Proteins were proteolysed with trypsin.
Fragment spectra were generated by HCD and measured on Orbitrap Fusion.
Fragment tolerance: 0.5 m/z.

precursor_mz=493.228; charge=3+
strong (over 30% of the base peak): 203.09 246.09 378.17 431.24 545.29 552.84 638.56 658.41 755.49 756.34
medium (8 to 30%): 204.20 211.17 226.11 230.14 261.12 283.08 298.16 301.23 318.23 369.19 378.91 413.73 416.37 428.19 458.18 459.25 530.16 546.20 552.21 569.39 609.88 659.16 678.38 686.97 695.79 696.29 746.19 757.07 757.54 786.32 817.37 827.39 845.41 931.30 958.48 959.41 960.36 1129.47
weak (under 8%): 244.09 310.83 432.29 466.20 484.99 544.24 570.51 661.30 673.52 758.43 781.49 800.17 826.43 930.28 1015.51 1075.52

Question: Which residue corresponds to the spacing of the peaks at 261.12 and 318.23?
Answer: With a residue mass of 57.02, glycine (G) matches the gap of 57.11.

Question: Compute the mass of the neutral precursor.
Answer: (m/z − 1.00728) × 3 = 1476.662 Da.

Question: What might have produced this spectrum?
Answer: SDGDGDRNMVLGNK (confidence 0.99)

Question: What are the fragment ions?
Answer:
mz,ion
203.09,b2
244.09,y2-NH3
261.12,y2
301.23,y3-NH3
318.23,y3
431.24,y4
552.21,y10++
638.56,y12++
661.30,y6
686.97,y13-H2O++
695.79,y13++
817.37,b8
930.28,b9-H2O

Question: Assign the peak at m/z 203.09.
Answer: At m/z 203.09 the ion is b2, which denotes the first 2 residues (SD), charge 1+.